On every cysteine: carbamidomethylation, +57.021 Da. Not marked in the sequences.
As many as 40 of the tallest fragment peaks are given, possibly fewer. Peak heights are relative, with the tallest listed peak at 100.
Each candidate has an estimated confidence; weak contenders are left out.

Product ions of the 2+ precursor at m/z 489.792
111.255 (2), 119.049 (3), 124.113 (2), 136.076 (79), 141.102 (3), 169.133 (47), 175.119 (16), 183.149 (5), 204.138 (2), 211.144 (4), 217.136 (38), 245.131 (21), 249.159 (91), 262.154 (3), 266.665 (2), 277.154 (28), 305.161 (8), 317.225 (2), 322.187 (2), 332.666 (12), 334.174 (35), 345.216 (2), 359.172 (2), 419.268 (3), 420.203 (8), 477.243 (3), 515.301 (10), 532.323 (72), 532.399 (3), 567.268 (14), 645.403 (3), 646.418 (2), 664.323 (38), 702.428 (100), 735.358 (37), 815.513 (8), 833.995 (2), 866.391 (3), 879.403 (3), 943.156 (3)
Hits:
- YLGLPIFR 99%
Molecular formula: C49H75N11O10; Calculated mass: 977.5698 Da; Share of listed intensity explained: 64%; Taxon: Homo sapiens; Measured neutral mass: 977.569 Da; Order not fixed by the main ion series: P5-I6
Explained peaks: y6 (702.428), a2 (249.159), immonium Y (136.076), y4 (532.323), b3 (334.174), b2 (277.154), y1 (175.119), y4-NH3 (515.301), y2-NH3 (305.161), y7 (815.513), internal LP-CO (183.149), internal LP (211.144), y5 (645.403), y2 (322.187), y4++ (266.665)

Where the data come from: The sample was sourced from Homo sapiens. Fragmentation was done with HCD.